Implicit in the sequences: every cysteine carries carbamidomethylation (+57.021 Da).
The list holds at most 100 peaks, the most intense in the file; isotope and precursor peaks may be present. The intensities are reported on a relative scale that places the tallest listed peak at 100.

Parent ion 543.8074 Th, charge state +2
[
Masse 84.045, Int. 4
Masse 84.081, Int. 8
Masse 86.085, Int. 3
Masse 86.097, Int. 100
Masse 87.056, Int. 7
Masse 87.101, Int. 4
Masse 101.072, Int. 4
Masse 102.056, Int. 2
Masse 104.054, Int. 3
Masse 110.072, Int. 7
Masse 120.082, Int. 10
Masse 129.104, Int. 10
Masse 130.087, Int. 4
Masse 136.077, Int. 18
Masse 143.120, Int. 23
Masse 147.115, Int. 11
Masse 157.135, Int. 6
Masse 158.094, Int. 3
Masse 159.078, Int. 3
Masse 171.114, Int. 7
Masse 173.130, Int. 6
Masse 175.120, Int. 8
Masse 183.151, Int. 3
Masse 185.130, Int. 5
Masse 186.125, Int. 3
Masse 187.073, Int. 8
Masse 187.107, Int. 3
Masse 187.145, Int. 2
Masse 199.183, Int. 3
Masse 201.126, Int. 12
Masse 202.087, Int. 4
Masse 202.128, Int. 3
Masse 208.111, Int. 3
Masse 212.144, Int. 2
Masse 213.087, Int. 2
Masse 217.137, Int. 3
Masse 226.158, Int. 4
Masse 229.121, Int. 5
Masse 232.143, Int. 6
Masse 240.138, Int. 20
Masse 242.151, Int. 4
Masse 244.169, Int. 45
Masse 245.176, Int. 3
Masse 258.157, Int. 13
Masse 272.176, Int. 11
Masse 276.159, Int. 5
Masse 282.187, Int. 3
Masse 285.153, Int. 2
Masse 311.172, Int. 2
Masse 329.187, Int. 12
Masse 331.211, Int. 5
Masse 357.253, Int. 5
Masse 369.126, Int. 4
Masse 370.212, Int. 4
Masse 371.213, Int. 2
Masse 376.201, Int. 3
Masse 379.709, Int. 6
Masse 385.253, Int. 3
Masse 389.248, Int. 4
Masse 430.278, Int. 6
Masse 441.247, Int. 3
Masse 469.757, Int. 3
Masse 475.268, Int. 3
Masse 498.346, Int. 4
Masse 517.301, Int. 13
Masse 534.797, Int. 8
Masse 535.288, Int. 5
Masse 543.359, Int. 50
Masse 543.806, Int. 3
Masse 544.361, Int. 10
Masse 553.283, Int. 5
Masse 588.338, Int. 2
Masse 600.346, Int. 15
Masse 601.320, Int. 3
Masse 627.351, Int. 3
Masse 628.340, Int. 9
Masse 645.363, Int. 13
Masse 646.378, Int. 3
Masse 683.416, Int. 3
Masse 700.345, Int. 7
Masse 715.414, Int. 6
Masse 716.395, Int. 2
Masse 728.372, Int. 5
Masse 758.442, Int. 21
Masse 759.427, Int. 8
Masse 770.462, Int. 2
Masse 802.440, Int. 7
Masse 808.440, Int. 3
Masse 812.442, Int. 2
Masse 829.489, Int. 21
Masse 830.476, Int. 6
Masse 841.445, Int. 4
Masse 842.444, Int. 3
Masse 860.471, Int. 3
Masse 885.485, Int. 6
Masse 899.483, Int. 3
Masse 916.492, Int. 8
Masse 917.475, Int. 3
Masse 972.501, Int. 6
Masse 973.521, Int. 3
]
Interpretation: GINSDGLVVGR (80%)
What each peak is: 86.10: immonium L/I, 87.06: immonium N, 87.10: immonium L/I isotope, 143.12: a2, 158.09: y1-NH3, 171.11: b2, 175.12: y1, 232.14: y2, 285.15: b3, 331.21: y3, 430.28: y4, 534.80: precursor-H2O++, 535.29: precursor-NH3++, 543.81: precursor++, 715.41: y7, 802.44: y8, 916.49: y9

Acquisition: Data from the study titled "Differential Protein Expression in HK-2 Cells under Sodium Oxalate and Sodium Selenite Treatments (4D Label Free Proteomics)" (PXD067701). Sample source (organism): Homo sapiens. The sample: strain: HK-2; material: cells; treatment: sodium oxalate. Protein digestion was performed with trypsin. Peptides were fragmented with HCD and the spectra were recorded on Q Exactive.